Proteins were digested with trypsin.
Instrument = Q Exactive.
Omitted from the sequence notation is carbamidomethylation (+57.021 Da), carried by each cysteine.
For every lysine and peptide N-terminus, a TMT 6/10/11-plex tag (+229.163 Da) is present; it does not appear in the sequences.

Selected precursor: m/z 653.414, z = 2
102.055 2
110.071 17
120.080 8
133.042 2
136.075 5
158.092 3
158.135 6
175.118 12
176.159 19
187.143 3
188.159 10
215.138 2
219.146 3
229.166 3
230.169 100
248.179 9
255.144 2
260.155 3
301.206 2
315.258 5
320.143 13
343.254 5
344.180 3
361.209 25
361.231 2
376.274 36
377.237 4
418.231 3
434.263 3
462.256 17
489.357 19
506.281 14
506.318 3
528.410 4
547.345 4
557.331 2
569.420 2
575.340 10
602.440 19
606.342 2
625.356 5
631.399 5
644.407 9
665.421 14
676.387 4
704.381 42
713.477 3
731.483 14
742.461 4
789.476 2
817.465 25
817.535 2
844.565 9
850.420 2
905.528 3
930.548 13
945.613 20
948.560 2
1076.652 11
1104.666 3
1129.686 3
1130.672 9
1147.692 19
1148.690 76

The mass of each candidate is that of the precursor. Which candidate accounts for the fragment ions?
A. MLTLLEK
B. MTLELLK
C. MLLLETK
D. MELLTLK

B

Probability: 99%
Ions assigned:
- y1+, 376.27
- y2+, 489.36
- y3+, 602.44
- y4+, 731.48
- y5+, 844.57
- y6+, 945.61
- b1+, 361.21
- b2+, 462.26
- b3+, 575.34
- b4+, 704.38
- b5+, 817.47
- b6+, 930.55
- y4-H2O+, 713.48
- b3-H2O+, 557.33
- a2+, 434.26
- a3+, 547.35
- a4+, 676.39
- a5+, 789.48
- parent-H2O++, 644.41
- int. TLE, 344.18
- immonium E, 102.06
- cleaved tag, 230.17